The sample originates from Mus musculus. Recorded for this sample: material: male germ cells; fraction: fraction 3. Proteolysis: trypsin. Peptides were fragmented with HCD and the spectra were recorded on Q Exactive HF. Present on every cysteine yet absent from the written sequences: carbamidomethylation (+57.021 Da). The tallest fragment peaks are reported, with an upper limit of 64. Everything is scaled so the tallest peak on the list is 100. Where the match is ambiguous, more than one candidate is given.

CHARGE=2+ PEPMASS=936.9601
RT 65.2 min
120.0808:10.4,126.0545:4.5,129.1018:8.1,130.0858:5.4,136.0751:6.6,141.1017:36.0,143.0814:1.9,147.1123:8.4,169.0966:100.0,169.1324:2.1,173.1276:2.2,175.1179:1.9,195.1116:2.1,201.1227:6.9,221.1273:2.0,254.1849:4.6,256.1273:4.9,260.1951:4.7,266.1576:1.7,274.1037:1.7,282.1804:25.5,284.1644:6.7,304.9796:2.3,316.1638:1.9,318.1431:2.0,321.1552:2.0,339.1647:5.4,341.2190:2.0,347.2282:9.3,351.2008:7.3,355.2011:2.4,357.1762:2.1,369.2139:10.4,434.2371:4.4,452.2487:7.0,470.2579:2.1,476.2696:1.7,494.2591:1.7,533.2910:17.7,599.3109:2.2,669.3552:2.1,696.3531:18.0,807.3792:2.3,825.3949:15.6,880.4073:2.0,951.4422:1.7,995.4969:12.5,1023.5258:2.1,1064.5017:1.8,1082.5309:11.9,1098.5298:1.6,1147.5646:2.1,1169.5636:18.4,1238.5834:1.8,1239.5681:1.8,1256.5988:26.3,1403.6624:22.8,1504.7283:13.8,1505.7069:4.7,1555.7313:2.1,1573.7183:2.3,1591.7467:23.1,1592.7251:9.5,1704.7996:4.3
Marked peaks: y1 (147.11); y2 (260.20); y3 (347.23); y4 (476.27); y5 (533.29); y6 (696.35); y7 (825.39); y9 (995.50); y10 (1082.53); y11 (1169.56); y12 (1256.60); y13 (1403.66); y15 (1591.75); b2 (169.10); b3 (282.18); b4 (369.21); b5 (470.26); y1-H2O (129.10); y1-NH3 (130.09); y7-H2O (807.38); y12-H2O (1238.58); y12-NH3 (1239.57); y15-H2O (1573.72); b4-H2O (351.20); b5-H2O (452.25); b6-H2O (599.31); a2 (141.10); a3 (254.18); a4 (341.22); int(IS-CO) (173.13); int(IS) (201.12); int(GES) (274.10); imm(F) (120.08); imm(Y) (136.08)
Candidates:
1. PAISTFSSSGIEYGESLK (99%)
Chemical formula: C83H129N19O30 | Monoisotopic mass: 1871.9153 Da | Mass error: -5.1 ppm | Explained intensity: 81% | Bonds covered: 15 of 17 | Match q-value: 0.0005 | From protein: Nuclear pore complex protein Nup153 (Nup153, E9Q3G8) | Protein's organism: Mus musculus | Observed mass: 1871.906 Da | Order not shown by the fragments: P1-A2, G10-I11